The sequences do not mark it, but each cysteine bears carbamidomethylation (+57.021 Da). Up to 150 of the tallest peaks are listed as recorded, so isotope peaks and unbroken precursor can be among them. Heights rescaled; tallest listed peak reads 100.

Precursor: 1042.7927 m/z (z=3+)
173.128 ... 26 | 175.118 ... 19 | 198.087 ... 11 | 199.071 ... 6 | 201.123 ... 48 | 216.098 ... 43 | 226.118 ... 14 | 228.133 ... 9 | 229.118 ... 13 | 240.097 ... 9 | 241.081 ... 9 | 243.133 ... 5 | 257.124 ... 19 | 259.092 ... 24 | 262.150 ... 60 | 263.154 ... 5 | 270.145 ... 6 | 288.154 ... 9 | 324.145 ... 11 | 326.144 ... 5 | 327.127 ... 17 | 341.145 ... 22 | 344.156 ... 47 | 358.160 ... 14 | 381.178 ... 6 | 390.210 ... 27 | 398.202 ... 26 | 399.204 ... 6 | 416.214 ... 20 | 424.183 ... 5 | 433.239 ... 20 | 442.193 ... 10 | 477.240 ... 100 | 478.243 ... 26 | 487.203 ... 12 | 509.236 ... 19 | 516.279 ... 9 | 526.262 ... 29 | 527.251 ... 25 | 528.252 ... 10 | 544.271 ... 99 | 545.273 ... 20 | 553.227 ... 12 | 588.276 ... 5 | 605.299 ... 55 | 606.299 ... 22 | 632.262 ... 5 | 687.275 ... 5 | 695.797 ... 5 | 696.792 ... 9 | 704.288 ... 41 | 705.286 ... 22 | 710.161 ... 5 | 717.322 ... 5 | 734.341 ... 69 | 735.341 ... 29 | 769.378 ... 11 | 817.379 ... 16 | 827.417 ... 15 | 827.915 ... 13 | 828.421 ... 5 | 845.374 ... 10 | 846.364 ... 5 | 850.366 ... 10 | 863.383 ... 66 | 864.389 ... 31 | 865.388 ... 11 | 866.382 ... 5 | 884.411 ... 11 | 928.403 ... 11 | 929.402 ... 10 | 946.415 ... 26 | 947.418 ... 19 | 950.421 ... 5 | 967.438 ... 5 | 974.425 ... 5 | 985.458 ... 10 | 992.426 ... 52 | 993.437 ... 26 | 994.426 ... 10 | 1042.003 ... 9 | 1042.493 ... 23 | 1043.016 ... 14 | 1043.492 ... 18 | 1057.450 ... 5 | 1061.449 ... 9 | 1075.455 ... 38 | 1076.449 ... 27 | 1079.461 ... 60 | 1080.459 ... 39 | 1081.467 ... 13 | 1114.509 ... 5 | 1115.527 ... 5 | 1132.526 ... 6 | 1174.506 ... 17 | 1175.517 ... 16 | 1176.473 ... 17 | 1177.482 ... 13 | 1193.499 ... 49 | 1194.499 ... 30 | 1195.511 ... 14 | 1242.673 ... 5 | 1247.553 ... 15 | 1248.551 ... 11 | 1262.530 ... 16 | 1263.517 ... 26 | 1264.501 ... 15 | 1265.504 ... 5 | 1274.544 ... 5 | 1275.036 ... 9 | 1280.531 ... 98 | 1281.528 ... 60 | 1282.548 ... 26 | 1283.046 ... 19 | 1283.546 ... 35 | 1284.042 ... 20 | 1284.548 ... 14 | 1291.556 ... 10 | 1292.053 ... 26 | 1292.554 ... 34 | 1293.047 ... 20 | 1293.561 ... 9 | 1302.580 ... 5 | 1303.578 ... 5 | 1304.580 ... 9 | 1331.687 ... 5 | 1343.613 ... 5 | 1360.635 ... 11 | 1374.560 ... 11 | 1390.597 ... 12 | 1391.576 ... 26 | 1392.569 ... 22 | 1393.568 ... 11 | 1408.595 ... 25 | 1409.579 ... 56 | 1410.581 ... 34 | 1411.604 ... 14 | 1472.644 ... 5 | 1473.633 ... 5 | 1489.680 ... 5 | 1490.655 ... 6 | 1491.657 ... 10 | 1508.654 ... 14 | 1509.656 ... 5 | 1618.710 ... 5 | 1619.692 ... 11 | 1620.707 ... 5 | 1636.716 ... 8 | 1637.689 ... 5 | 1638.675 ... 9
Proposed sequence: SLSQQPQDTFDLEEVQ(deam)SNSEEEQSQSR - 0.90 or SLSQQPQDTFDLEEVQSNSEEEQSQSR at M+1 - 0.05
Either deamidation, or the instrument picked a heavier isotope.
Mods: deamidation on Q16; Formula: C126H196N36O57; Error: +0.6 ppm; Backbone bonds with an ion: 24 of 26; Source protein: Protein TESPA1 (TESPA1, A2RU30); Position in protein: 476-502; Measured neutral mass: 3125.356 Da; Stretches of unproven order: S1-L2, P6-Q7
Peak labels for the first candidate: y1 = 175.118; y2 = 262.150; y3 = 390.210; y4 = 477.240; y5 = 605.299; y6 = 734.341; y7 = 863.383; y8 = 992.426; y9 = 1079.461; y10 = 1193.499; y11 = 1280.531; y12 = 1409.579; y13 = 1508.654; y14 = 1637.689; y22²⁺ = 1292.053; b2 = 201.123; b3 = 288.154; b4 = 416.214; b5 = 544.271; b7 = 769.378; b8 = 884.411; b9 = 985.458; b10 = 1132.526; b11 = 1247.553; b12 = 1360.635; b13 = 1489.680; b14 = 1618.710; y5-NH3 = 588.276; y6-NH3 = 717.322; y7-H2O = 845.374; y7-NH3 = 846.364; y8-H2O = 974.425; y9-H2O = 1061.449; y10-NH3 = 1176.473; y11-H2O = 1262.530; y11-NH3 = 1263.517; y11-NH3²⁺ = 632.262; y12-H2O = 1391.576; y22-NH3²⁺ = 1283.546; y24-NH3²⁺ = 1411.604; b3-H2O = 270.145; b4-H2O = 398.202; b5-H2O = 526.262; b5-NH3 = 527.251; b9-H2O = 967.438; b10-H2O = 1114.509; b12-NH3 = 1343.613; b13-NH3 = 1472.644; a2 = 173.128; a5 = 516.279; internal SQ-H2O = 198.087; internal SQ = 216.098; internal QP = 226.118; internal DL = 229.118; internal EE-H2O = 241.081; internal LE = 243.133; internal QQ = 257.124; internal EE = 259.092; internal SQQ-H2O = 326.144; internal PQD = 341.145; internal SQQ = 344.156; internal DLE = 358.160; internal PQDT = 442.193; internal DLEE = 487.203; internal PQDTFD = 704.288; y2 isotope = 263.154; b4-H2O isotope = 399.204; y4 isotope = 478.243; b5-NH3 isotope = 528.252; b5 isotope = 545.273; y5 isotope = 606.299; internal PQDTFD isotope = 705.286; y6 isotope = 735.341; y7 isotope = 864.389; y7 2nd isotope = 865.388; y8 isotope = 993.437; y9 isotope = 1080.459; y9 2nd isotope = 1081.467; y10-NH3 isotope = 1177.482; y10 isotope = 1194.499; y10 2nd isotope = 1195.511; b11 isotope = 1248.551; y11 isotope = 1281.528; y22-NH3²⁺ isotope = 1284.042; y22-NH3²⁺ 2nd isotope = 1284.548; y22²⁺ isotope = 1292.554; y22²⁺ 2nd isotope = 1293.047; y12-H2O isotope = 1392.569; y12-H2O 2nd isotope = 1393.568; y12 isotope = 1410.581; y13 isotope = 1509.656

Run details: The sample is from Homo sapiens. Enzyme: trypsin. Precursor fragmentation: HCD.